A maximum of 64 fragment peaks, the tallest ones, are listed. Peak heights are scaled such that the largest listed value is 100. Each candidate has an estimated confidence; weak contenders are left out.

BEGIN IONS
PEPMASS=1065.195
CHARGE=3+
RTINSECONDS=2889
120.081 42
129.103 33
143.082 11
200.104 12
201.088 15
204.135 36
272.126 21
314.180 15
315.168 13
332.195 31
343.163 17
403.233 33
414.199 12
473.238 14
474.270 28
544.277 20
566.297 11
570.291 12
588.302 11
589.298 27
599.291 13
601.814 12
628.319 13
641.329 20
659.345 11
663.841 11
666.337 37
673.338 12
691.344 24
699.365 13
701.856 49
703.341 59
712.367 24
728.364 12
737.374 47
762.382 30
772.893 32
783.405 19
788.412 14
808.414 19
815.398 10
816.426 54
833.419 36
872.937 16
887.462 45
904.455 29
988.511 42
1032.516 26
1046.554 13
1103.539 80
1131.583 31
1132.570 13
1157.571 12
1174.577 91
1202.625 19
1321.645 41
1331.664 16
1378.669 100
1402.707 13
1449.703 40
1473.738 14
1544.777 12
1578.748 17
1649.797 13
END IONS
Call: AKSDAAFAAAQVAEAAAAEAGFADTALNDAAQGK
Conf.: 99%
PTMs: none | Chemical formula: C136H213N39O50 | Share of listed intensity explained: 87% | Cleavages seen: 28 of 33 | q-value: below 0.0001 | Protein: UPF0324 membrane protein DVU_0943 (DVU_0943, Q72DI6) | Protein positions: 138-171 | Neutral mass: 3192.563 Da | Order not shown by the fragments: A1-A5, G33-K34
Interpreted peaks:
y14: 1378.669
y12: 1174.577
y11: 1103.539
y7: 703.341
y8: 816.426
b15++: 701.856
b16++: 737.374
y9: 887.462
y10: 988.511
Imm-F: 120.081
y13: 1321.645
y15: 1449.703
b14++: 666.337
b9: 833.419
y2: 204.135
y4: 403.233
y1-H2O: 129.103
b17++: 772.893
y3: 332.195
b12: 1131.583
b8: 762.382
b10: 904.455
y5: 474.270
y6: 589.298
b11: 1032.516
b7: 691.344
AEA internal: 272.126
b6: 544.277
b18++: 808.414
b13: 1202.625
LND internal: 343.163
y16: 1578.748
b14: 1331.664
b19++: 872.937
AE internal: 201.088
b16: 1473.738
b5: 473.238
y3-NH3: 315.168
y17: 1649.797
b15: 1402.707
b16-H2O++: 728.364
ALND internal: 414.199
b13++: 601.814
AQ internal: 200.104
b17: 1544.777
b7-H2O: 673.338
AA internal: 143.082
b12++: 566.297

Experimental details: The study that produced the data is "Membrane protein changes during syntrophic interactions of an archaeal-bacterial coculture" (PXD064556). Species listed for the study: Nitratidesulfovibrio vulgaris str. Hildenborough and Methanococcus maripaludis S2. Sample conditions: material: whole cells; medium: CCMA medium, anaerobic, 37 °C; time: stationary phase. Enzymatic digestion was performed using trypsin. Acquisition details: instrument Orbitrap Exploris 480, fragmentation HCD.